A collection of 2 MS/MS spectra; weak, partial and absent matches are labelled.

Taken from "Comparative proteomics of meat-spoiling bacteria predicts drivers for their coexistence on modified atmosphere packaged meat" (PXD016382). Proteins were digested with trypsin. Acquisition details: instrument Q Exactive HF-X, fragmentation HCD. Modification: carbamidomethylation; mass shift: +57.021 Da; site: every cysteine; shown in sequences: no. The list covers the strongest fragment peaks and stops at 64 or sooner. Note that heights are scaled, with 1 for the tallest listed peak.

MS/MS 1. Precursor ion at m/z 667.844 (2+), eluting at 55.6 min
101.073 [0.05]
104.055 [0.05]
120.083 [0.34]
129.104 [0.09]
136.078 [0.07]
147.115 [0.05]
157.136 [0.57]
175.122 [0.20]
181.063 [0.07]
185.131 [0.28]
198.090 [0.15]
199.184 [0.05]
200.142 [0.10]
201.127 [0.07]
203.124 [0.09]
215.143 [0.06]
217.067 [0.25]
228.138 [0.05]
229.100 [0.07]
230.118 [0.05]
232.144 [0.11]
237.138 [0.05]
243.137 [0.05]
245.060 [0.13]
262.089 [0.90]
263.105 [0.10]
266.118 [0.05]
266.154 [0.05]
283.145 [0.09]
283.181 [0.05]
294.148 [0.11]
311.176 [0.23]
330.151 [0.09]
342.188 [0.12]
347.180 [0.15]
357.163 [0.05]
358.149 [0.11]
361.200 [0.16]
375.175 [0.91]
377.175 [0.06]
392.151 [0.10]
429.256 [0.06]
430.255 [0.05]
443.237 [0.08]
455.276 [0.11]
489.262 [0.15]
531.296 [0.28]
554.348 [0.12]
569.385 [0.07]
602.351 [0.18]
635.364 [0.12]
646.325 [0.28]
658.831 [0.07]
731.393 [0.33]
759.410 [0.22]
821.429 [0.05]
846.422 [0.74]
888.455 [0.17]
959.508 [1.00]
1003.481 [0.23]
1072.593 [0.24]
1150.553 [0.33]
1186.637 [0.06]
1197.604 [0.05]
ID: AIFDELDGLEGR 99%
Ion assignments:
- 175.122: y1+
- 232.144: y2+
- 531.296: y5+
- 646.325: y6+
- 759.410: y7+
- 888.455: y8+
- 1003.481: y9+
- 1150.553: y10+
- 185.131: b2+
- 157.136: a2+
- 658.831: p-H2O++
- 392.151: internal-FDE
- 120.083: imm. F
Probable second peptide in the scan: M(+15.99)NIIDELQWR, charge 2, m/z 667.35; its peaks: b2+ 262.089, b3+ 375.175, y3+ 489.262, y4+ 602.351, y5+ 731.393, y6+ 846.422, y7+ 959.508, y8+ 1072.593, y9+ 1186.637

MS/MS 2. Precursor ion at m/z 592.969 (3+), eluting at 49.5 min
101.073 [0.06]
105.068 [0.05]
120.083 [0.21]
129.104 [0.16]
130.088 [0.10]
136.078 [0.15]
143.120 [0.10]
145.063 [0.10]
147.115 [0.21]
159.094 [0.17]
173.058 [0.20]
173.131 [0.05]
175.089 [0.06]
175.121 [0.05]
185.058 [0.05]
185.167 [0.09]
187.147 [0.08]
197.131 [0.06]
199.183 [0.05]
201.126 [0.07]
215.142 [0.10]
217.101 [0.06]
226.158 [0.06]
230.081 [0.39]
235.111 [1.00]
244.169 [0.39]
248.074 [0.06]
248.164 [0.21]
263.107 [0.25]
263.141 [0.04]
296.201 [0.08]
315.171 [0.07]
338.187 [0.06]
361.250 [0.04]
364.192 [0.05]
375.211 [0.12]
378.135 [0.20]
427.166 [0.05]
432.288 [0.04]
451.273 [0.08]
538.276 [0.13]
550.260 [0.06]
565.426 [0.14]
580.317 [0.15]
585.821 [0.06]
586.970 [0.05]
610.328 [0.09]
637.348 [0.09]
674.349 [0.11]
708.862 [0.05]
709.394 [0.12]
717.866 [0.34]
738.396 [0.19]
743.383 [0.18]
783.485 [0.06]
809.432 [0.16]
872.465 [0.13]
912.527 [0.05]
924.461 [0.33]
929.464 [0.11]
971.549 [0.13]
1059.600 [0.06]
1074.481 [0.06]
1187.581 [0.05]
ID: DGGLSCQFEHTLAITK 50% or DGGISCQFEHTLAITK 50%
Leucine and isoleucine cannot be told apart here.
Ion assignments (first sequence):
- 147.115: y1+
- 248.164: y2+
- 361.250: y3+
- 432.288: y4+
- 783.485: y7+
- 912.527: y8+
- 1059.600: y9+
- 674.349: y11++
- 717.866: y12++
- 173.058: b2+
- 230.081: b3+
- 129.104: y1-H2O+
- 130.088: y1-NH3+
- 585.821: y10-NH3++
- 708.862: y12-H2O++
- 145.063: a2+
- 315.171: internal-GGLS
- 101.073: imm. Q
- 120.083: imm. F
Probable second peptide in the scan: DFDATVYMPK, charge 2, m/z 593.78; its peaks: y2+ 244.169, b2+ 263.107, y3+ 375.211, b3+ 378.135, y4+ 538.276, y5+ 637.348, y6+ 738.396, y7+ 809.432, y8+ 924.461